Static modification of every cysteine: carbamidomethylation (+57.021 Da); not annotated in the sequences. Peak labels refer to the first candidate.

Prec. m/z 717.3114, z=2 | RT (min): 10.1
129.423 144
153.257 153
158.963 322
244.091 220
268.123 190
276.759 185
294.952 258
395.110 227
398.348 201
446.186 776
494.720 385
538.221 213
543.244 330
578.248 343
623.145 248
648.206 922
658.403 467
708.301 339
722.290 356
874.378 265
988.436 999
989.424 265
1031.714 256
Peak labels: 988.436 (b10), 446.186 (y4), 494.720 (b10(2+)), 578.248 (b12-17(2+)), 708.301 (precursor-18(2+)), 543.244 (b11(2+)), 874.378 (b9), 244.091 (y2-18)
Possible identities:
1) GGQAHHGTQNPSQD [0.60]
Neutral mass: 1432.608 Da

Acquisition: Sample: Homo sapiens. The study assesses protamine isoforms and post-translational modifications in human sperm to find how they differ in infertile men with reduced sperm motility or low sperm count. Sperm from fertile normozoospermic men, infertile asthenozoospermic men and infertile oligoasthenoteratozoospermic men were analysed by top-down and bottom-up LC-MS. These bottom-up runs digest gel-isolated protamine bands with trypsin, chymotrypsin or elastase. The sample: material: sperm; extract: acid-extracted protamines, gel bands of protamine 1 and 2. The sample was digested using trypsin. The instrument used was Orbitrap Fusion Lumos.